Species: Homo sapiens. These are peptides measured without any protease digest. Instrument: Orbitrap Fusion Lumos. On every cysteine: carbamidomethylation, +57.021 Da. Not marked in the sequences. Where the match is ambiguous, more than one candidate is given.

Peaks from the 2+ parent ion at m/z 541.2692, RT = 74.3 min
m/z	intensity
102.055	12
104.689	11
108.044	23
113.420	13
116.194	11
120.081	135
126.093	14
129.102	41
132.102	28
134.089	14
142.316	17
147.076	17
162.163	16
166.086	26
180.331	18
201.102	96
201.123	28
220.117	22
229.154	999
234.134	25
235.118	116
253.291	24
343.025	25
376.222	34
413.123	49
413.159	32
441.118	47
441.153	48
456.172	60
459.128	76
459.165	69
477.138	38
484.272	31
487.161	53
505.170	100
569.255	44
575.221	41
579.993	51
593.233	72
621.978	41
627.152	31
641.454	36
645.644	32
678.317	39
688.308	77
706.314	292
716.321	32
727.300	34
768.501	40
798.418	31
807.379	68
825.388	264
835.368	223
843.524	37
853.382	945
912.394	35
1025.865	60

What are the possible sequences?
HPDQDLFPL - 99%

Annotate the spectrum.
[(132.102, "y1 +L"), (229.154, "y2 +P"), (376.222, "y3 +F"), (235.118, "b2 +HP"), (593.233, "b5 +DQD"), (706.314, "b6 +L"), (853.382, "b7 +F"), (575.221, "b5-H2O"), (688.308, "b6-H2O"), (835.368, "b7-H2O"), (678.317, "a6"), (825.388, "a7"), (456.172, "internal PDQD"), (569.255, "internal PDQDL"), (716.321, "internal PDQDLF"), (120.081, "immonium F")]